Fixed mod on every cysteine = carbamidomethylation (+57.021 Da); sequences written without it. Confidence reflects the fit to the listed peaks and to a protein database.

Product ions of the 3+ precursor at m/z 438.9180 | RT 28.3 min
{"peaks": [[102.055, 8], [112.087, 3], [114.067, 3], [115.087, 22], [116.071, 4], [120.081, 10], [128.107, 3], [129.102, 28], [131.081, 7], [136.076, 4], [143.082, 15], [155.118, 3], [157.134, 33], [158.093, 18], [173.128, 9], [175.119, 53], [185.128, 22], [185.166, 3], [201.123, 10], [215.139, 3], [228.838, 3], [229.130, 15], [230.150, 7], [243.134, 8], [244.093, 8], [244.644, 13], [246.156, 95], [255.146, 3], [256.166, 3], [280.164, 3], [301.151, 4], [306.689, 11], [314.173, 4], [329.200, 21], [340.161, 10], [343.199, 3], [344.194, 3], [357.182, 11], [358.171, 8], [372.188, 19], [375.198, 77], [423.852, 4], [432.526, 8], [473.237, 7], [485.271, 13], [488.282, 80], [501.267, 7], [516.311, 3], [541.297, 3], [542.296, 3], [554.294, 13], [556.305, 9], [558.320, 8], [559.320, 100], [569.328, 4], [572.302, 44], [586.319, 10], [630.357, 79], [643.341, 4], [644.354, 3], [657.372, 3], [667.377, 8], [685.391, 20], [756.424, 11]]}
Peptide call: VTKGDALAALEAR - almost certain
Modified residues: none
Elemental formula: C56H99N17O19
Precursor error: +1.4 ppm
Intensity explained: 80%
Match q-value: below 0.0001
Source protein: Dihydrolipoyllysine-residue succinyltransferase component of 2-oxoglutarate dehydrogenase complex (sucB, A0A0H3C529)
Protein positions: 141-153
Protein's organism: Caulobacter vibrioides
Residues whose order the peaks leave open: V1-T2, K3-D5
Ions assigned: y1 (175.119) | y2 (246.156) | y3 (375.198) | y4 (488.282) | y4^2 (244.644) | y5 (559.320) | y5^2 (280.164) | y6 (630.357) | b2 (201.123) | b5 (501.267) | b6 (572.302) | b7 (685.391) | b7^2 (343.199) | b8 (756.424) | y1-NH3 (158.093) | y2-NH3 (229.130) | y3-NH3 (358.171) | y5-NH3 (542.296) | b6-H2O (554.294) | b7-H2O (667.377) | a2 (173.128) | int. AA-CO (115.087) | int. AA (143.082) | int. AL-CO (157.134) | int. AL (185.128) | int. LE-CO (215.139) | int. TK (230.150) | int. LE (243.134) | int. GDA (244.093) | int. ALA (256.166) | int. KGD (301.151) | int. ALE (314.173) | int. KGDA (372.188) | Imm-E (102.055) | Imm-R-NH3 (112.087)

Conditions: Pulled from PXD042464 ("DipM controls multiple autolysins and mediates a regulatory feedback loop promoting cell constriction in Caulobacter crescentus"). This one is from Caulobacter vibrioides. Sample conditions: strain: NA1000 derivative; material: cells; extract: anti-FLAG co-immunoprecipitation after formaldehyde crosslinking. Peptides were generated by digestion with trypsin. Instrument: Q Exactive Plus, HCD.